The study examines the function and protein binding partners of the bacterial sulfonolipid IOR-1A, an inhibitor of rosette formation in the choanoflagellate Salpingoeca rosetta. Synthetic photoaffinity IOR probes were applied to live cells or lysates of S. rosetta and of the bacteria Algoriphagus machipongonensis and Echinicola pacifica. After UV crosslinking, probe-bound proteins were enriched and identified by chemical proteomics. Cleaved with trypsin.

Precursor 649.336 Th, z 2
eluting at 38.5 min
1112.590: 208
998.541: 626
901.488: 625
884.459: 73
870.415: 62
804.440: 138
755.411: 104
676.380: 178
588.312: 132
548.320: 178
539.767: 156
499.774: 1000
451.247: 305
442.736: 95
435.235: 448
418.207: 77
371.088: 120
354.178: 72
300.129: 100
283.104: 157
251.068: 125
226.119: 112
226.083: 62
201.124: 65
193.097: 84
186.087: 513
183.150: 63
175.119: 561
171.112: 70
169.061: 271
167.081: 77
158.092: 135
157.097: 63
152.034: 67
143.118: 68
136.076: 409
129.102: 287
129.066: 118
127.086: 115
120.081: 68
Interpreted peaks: {"136.08": "Imm-Y", "158.09": "a2", "169.06": "b2-NH3", "175.12": "y1", "186.09": "b2", "226.12": "int. PQ", "283.10": "b3-NH3", "300.13": "b3", "354.18": "int. PQQ", "418.21": "y3-NH3", "435.24": "y3", "442.74": "y7-NH3++", "451.25": "y7++", "499.77": "y8++", "548.32": "y4", "676.38": "y5", "804.44": "y6", "884.46": "y7-NH3", "901.49": "y7", "998.54": "y8", "1112.59": "y9"}
Best match: GQNPPQQLPYR (almost certain)
PTMs: none
Molecular formula: C57H88N18O17
Explained intensity: 77%
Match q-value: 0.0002
Source protein: TPPC8 first Ig-like domain-containing protein (PTSG_05483, F2UBC4)
Protein positions: 874-884
Protein's organism: Salpingoeca rosetta
Neutral mass: 1296.657 Da